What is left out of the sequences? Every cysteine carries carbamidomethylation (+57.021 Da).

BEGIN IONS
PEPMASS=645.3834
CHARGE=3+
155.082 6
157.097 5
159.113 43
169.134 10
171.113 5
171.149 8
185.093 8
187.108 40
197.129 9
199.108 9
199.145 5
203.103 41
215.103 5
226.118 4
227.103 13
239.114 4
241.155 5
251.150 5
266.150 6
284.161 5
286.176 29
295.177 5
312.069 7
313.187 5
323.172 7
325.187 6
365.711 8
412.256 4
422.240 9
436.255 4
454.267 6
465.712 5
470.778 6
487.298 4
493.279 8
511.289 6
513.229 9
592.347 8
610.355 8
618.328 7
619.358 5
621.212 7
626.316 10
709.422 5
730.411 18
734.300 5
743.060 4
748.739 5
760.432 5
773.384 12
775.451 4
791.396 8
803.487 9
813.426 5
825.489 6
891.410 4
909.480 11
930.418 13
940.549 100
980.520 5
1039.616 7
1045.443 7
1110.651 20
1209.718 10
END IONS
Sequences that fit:
1. SVVVGPSVVAVPLPLHRAH - 0.90
Molecular formula: C89H148N26O22 | Calculated mass: 1933.1262 Da | Error: +1.1 ppm | Matched intensity: 54% | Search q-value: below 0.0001 | Protein: Alpha-2-HS-glycoprotein (AHSG, P12763) | Position in protein: 290-308 | Organism: Bos taurus | Stretches of unproven order: S1-V2, G5-V8, P12-L13, P14-H19
Peak assignments:
730.411: y6
365.711: y6^2
940.549: y8
470.778: y8^2
1039.616: y9
1110.651: y10
1209.718: y11
775.451: y15^2
187.108: b2
286.176: b3
159.113: a2
155.082: internal GP
157.097: internal VG
169.134: internal VP-CO
171.113: internal VA
171.149: internal VV-CO
185.093: internal PS
197.129: internal VP
199.145: internal VV
251.150: internal LH
266.150: internal PSV-H2O
284.161: internal PSV
454.267: internal PSVVA

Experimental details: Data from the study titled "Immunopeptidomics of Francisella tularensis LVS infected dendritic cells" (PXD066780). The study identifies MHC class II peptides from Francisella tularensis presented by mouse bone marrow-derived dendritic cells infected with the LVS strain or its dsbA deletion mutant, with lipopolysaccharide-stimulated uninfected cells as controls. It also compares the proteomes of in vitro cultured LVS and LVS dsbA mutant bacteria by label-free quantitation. Sample preparation did not include digestion with a protease. Measured on Q Exactive.